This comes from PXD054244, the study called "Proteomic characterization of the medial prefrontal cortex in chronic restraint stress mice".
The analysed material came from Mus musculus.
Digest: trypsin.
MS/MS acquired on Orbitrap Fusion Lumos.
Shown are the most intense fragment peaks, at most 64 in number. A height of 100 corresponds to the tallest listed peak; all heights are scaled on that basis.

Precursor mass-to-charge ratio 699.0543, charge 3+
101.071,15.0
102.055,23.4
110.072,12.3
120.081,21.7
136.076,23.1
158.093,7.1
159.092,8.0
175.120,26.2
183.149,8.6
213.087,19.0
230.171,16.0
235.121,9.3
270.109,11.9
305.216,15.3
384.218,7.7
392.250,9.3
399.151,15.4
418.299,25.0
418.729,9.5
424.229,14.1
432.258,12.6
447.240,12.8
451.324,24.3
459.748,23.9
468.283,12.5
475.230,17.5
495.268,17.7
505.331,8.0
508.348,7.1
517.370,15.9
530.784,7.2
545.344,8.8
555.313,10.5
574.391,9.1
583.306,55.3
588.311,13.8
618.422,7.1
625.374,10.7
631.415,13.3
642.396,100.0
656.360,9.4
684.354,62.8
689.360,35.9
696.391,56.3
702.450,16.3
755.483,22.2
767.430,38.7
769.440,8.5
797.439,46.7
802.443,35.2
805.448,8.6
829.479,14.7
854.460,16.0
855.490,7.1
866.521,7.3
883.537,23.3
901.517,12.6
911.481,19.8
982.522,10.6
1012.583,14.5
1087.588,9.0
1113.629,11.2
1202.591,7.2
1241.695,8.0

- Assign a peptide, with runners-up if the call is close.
  [TMTpro]-YDLASGATEQLPLSGLR
P(correct): 99%

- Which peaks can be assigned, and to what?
  101.071 → immonium Q
102.055 → immonium E
136.076 → immonium Y
158.093 → y1-NH3
175.120 → y1
305.216 → intact tag
432.258 → y4
468.283 → b1
545.344 → y5
555.313 → a2
583.306 → b2
625.374 → y6-NH3
642.396 → y6
696.391 → b3
755.483 → y7
767.430 → b4
854.460 → b5
866.521 → y8-NH3
883.537 → y8
911.481 → b6
982.522 → b7
1012.583 → y9
1113.629 → y10
1241.695 → y12

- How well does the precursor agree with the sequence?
  Error +6.1 ppm vs. calculated m/z 699.0500.

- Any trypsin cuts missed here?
  No.

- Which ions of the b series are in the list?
  b1, b2, b3, b4, b5, b6 and b7.

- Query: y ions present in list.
  y1, y4, y5, y6, y7, y8, y9, y10 and y12.